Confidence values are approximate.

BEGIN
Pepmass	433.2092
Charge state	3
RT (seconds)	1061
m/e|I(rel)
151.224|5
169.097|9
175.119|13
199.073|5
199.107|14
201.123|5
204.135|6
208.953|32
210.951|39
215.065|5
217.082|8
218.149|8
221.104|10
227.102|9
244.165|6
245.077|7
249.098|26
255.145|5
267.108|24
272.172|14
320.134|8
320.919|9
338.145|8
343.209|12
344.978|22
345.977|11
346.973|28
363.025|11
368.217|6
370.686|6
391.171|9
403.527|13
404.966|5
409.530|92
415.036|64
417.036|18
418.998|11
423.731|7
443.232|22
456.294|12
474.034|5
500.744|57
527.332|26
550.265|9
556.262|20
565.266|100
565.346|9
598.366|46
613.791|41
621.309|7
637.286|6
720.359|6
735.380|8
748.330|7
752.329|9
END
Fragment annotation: 175.119 is y1+; 272.172 is y2+; 443.232 is y7++; 500.744 is y8++; 565.266 is y9++; 613.791 is y10++; 409.530 is y10+++; 169.097 is b2+; 255.145 is y2-NH3+; 556.262 is y9-H2O++
Candidate peptides:
1) APEDEEQARPR - 0.99
Formula: C52H84N18O21; Precursor error: -0.1 ppm; Backbone bonds with an ion: 6 of 10; Precursor neutral mass: 1296.606 Da

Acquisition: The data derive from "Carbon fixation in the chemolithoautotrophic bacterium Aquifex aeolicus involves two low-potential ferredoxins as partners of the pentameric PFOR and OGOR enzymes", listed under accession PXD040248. Sample organism: Aquifex aeolicus. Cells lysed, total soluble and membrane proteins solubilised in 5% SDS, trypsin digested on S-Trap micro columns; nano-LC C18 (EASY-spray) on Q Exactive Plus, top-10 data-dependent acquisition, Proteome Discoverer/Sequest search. Sample conditions: strain: VF5; material: cells; medium: SME mineral medium with thiosulfate under H2/CO2; time: late exponential phase; extract: total protein extract (5% SDS), S-Trap digestion. Protease for the digest: trypsin. Fragmentation method: HCD.